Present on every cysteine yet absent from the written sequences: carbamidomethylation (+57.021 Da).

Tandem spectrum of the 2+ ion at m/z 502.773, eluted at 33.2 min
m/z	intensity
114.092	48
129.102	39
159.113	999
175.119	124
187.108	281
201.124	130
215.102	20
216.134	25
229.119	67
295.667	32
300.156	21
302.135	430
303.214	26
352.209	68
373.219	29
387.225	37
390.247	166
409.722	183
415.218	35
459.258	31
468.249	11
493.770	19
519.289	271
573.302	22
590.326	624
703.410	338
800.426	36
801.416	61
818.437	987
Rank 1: SVDLAESKR
Confidence: very high
PTMs: none
Theoretical neutral mass: 1003.5298 Da
Share of listed intensity explained: 98%
Taxon: Homo sapiens
Ion assignments: a(2) (159.113), y(7) (818.437), y(5) (590.326), b(3) (302.135), y(6) (703.410), b(2) (187.108), y(4) (519.289), y(7)²⁺ (409.722), y(3) (390.247), internal-DL-CO (201.124), y(1) (175.119), y(6)²⁺ (352.209), internal-DL (229.119), y(7)-NH3 (801.416), a(4) (387.225), y(7)-H2O (800.426), b(4) (415.218), y(5)²⁺ (295.667), y(8)²⁺ (459.258), y(3)-NH3 (373.219), y(2) (303.214), internal-SK (216.134), y(5)-NH3 (573.302), internal-DLA (300.156), internal-VD (215.102), precursor-H2O²⁺ (493.770), b(5)-H2O (468.249)

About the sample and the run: Source species: Homo sapiens. For these spectra the fragmentation method was HCD.